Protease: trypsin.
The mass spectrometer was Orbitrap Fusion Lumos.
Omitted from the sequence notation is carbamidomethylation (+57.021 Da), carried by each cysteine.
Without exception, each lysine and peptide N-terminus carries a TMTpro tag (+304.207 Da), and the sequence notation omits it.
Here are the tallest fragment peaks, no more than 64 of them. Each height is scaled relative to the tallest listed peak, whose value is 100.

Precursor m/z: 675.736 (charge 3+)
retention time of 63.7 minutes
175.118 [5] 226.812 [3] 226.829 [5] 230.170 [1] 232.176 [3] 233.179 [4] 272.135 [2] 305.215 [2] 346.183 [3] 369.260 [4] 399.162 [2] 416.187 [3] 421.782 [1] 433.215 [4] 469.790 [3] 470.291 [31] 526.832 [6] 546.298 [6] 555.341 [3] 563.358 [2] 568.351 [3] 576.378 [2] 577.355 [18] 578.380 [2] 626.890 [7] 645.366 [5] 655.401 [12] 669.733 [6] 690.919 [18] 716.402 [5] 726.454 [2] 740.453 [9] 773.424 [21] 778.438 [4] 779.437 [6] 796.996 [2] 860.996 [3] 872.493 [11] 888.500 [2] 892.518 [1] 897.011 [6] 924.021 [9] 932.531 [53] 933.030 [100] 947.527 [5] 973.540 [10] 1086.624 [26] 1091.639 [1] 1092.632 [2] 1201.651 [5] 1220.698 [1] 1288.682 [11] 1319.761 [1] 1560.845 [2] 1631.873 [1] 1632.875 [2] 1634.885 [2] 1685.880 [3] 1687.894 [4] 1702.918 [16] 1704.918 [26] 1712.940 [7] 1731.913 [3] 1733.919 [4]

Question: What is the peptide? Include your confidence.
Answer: KSDLTVGAVLSGNR, 99%

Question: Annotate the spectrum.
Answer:
b3++	470.291
y11	1086.624
y8	773.424
b8++	690.919
b5++	577.355
b7++	655.401
y13	1288.682
y9	872.493
y10	973.540
b9++	740.453
b6++	626.890
precursor-H2O+++	669.733
b4++	526.832
y5	546.298
y1	175.118
y6	645.366
y7	716.402
y12	1201.651
b1++	369.260
y4	433.215
y4-NH3	416.187
b5-H2O++	568.351
y3	346.183
b10++	796.996
intact tag	305.215
y2-NH3	272.135

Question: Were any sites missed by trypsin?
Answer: Count: 1. Location: after K1.

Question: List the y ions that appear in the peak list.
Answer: y1, y3, y4, y5, y6, y7, y8, y9, y10, y11, y12 and y13.

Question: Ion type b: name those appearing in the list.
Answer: b1, b3, b4, b5, b6, b7, b8, b9 and b10.

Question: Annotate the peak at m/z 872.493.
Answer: m/z 872.493 = y9; the last 9 residues (VGAVLSGNR), charge 1+.